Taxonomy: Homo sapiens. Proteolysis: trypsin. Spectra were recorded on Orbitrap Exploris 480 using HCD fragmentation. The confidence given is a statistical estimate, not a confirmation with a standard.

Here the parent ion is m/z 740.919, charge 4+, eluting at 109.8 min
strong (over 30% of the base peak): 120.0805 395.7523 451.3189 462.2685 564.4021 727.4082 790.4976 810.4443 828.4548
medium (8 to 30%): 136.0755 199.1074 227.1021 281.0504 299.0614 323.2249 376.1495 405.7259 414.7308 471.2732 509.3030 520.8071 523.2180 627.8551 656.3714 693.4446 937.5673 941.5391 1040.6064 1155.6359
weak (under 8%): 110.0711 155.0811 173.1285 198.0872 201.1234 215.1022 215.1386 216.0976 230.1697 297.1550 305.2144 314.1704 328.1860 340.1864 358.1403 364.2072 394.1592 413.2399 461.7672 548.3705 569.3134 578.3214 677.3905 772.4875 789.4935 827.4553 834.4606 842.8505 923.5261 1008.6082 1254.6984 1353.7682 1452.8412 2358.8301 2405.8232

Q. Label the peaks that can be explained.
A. y1 +K[+304.2071] (451.3189), y2 +L (564.4021), y3 +E (693.4446), y4 +P (790.4976), y4^2 (395.7523), y5 +F (937.5673), y6 +A (1008.6082), b2 +[+304.2071]-GF (509.3030), b3 +F (656.3714), b4 +A (727.4082), b5 +T (828.4548), b6 +L (941.5391), b7 +V (1040.6064), b8 +D (1155.6359), b9 +V (1254.6984), b10 +V (1353.7682), b11 +V (1452.8412), y4-H2O (772.4875), b5-H2O (810.4443), b6-H2O (923.5261), int. SL-CO (173.1285), int. QS-H2O (198.0872), int. PE-CO (199.1074), int. SL (201.1234), int. VD (215.1022), int. TL (215.1386), int. QS (216.0976), int. PE (227.1021), int. VDV (314.1704), int. LVD (328.1860), int. PEL (340.1864), int. VDVV (413.2399), immonium F (120.0805), intact tag (305.2144)

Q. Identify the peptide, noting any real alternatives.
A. [+304.2071]-GFFATLVDVVVQSLGDAFPELK[+304.2071], probability 99%

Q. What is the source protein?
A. Alanine--tRNA ligase, cytoplasmic (AARS1, P49588), residues 344 to 365.